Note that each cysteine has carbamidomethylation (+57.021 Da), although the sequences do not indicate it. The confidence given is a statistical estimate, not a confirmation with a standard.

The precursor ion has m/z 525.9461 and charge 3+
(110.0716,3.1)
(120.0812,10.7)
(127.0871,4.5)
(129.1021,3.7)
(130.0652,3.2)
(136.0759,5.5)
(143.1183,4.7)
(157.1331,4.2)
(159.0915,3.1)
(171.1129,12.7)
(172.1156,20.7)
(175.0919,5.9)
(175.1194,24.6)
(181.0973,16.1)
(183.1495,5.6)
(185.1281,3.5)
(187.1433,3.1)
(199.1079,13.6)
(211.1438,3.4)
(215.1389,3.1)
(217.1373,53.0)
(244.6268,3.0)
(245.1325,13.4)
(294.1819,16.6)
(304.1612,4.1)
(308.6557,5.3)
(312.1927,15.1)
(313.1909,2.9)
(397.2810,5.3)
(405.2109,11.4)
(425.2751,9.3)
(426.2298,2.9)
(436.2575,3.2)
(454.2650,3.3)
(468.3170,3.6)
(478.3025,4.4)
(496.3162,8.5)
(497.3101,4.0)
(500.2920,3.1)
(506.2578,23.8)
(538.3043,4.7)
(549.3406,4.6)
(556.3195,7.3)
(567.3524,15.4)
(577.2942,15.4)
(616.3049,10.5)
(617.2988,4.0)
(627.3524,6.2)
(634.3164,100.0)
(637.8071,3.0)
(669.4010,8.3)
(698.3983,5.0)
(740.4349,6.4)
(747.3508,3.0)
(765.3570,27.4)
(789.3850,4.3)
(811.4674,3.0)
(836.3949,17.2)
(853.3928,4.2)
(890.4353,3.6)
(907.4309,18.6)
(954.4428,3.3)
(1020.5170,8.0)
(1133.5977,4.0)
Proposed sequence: MLPTLLAAMGATTER
Estimated confidence: 99%
Elemental formula: C67H118N18O21S2
Calculated monoisotopic mass: 1574.8160 Da
Precursor mass error: +0.3 ppm
Neutral mass: 1574.816 Da
Stretches of unproven order: M1-L2, P3-T4
Identified fragments: 157.1331: int(LA-CO), 171.1129: int(PT-CO), 175.1194: y1, 181.0973: int(PT-H2O), 183.1495: int(LP-CO), 185.1281: int(LA), 187.1433: int(TL-CO), 199.1079: int(PT), 211.1438: int(LP), 215.1389: int(TL), 217.1373: a2, 244.6268: y4-H2O 2+, 245.1325: b2, 294.1819: int(LPT-H2O), 304.1612: y2, 308.6557: y6-H2O 2+, 312.1927: int(LPT), 405.2109: y3, 425.2751: int(LPTL), 496.3162: int(PTLLA), 506.2578: y4, 538.3043: b5-H2O, 556.3195: b5, 567.3524: int(PTLLAA), 577.2942: y5, 616.3049: y6-H2O, 634.3164: y6, 669.4010: b6, 740.4349: b7, 747.3508: y7-H2O, 765.3570: y7, 836.3949: y8, 907.4309: y9, 1020.5170: y10, 1133.5977: y11

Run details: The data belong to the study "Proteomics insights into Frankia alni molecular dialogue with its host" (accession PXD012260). Origin (species): Frankia alni ACN14a. Sample conditions: strain: ACN14a. Digestion of the proteins employed trypsin. Mass spectrometer used: Q Exactive.